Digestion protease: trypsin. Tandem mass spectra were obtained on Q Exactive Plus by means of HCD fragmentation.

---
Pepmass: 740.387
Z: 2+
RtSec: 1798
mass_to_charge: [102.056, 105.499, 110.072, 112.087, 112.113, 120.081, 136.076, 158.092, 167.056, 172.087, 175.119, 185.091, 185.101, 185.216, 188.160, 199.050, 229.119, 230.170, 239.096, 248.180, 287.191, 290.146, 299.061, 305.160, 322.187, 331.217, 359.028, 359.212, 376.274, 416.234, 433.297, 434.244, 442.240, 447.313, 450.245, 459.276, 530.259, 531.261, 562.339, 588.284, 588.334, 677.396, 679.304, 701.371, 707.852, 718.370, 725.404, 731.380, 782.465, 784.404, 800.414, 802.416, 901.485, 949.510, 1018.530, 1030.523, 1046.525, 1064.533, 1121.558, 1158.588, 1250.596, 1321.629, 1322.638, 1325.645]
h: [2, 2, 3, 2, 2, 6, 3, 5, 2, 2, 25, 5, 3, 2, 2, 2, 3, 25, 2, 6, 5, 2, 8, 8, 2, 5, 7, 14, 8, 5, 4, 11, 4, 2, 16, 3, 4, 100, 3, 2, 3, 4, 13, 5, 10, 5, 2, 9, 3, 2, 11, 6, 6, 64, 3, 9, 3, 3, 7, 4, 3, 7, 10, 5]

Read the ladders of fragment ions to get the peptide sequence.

The neutral mass is 1478.759 Da for the 2+ precursor at m/z 740.387.

y series, read from the C-terminus, starting from water plus a proton (19.018):
y1 175.119: +156.101 = R
y2 322.187: +147.068 = F
y3 450.245: +128.058 = Q
y? 949.510: +499.265 = unidentified residues
y? 1064.533: +115.023 = possibly D
y? 1121.558: +57.025 = G
MH+ - last y ion: 358.21 = E with the terminal +229.16

b-ion ladder, read starting at the N-terminus, from a single proton (1.007):
b1 359.212: +358.205 = E with the terminal +229.16
b2 416.234: +57.022 = G
b3 531.261: +115.027 = possibly D
b4 588.284: +57.023 = G
b5 701.371: +113.087 = L/I
b6 802.416: +101.045 = T
b7 901.485: +99.069 = V
b8 1030.523: +129.038 = E
b9 1158.588: +128.065 = Q
From the final b ion to the full peptide (MH+, water subtracted): 303.17 = a gap (could be F + R, in either order)

Together the steps give [TMT6plex]-EG[115.027 Da]GLTVEQFR, with each open stretch written as its mass. Read L as L or I.

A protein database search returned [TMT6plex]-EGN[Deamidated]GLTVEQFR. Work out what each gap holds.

115.027 = N[Deamidated] (calculated 115.027)
The peptide's calculated mass is 1478.757 Da.

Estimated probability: 99%
What each peak is: y1 at 175.119 | y2 at 322.187 | y3 at 450.245 | y8 at 949.510 | y9 at 1064.533 | y10 at 1121.558 | b1 at 359.212 | b2 at 416.234 | b3 at 531.261 | b4 at 588.284 | b5 at 701.371 | b6 at 802.416 | b7 at 901.485 | b8 at 1030.523 | b9 at 1158.588 | y1-NH3 at 158.092 | y2-NH3 at 305.160 | y9-H2O at 1046.525 | b6-H2O at 784.404 | a1 at 331.217 | p-H2O++ at 731.380 | int. VE at 229.119 | imm. E at 102.056 | imm. R-NH3 at 112.087 | imm. F at 120.081 | whole tag at 230.170